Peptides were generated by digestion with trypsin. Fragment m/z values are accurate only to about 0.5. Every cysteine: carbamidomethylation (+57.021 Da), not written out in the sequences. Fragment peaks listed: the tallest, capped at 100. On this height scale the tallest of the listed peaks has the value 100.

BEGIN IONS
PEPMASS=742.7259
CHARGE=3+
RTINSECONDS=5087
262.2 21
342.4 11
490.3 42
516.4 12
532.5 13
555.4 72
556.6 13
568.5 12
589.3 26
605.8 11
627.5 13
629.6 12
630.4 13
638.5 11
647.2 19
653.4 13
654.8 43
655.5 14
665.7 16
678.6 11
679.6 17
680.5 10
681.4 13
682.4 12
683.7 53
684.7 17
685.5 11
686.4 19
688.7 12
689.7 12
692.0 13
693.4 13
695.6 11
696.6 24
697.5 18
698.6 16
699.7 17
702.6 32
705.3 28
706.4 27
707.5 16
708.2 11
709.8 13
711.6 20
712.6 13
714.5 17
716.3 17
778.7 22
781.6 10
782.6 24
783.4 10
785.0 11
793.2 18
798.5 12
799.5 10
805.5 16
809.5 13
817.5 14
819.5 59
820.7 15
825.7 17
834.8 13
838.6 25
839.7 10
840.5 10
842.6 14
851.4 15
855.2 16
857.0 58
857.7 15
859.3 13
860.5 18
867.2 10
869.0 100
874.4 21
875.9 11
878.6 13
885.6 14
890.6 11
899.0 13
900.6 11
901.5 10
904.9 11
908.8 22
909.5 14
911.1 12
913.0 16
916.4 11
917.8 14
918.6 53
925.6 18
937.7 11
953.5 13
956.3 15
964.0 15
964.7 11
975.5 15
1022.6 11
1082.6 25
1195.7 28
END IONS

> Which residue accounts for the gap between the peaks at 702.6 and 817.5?
The gap comes to 114.9. The residue that fits is aspartate (D), residue mass 115.0.

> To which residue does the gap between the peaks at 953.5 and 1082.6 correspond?
The distance between the peaks is 129.1, which fits the residue mass of glutamate (E), 129.0.

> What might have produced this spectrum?
* [Gln->pyro-Glu]-QRSLEQLDELITDLVIDSR	high

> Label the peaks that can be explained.
y(2) (262.2); y(4) (490.3); y(6) (702.6); y(7) (817.5); y(8) (918.6); y(9)++ (516.4); b(7) (838.6); b(8) (953.5); b(9) (1082.6); b(10) (1195.7); b(11)++ (654.8); b(14)++ (819.5); b(15)++ (869.0); y(8)-H2O (900.6); b(7) 13C (839.7)

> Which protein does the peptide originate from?
Apical junction component 1 homolog (Ajm1, A2AJA9, Mus musculus), residues 574 to 592 (other genes whose proteins hold it: 2).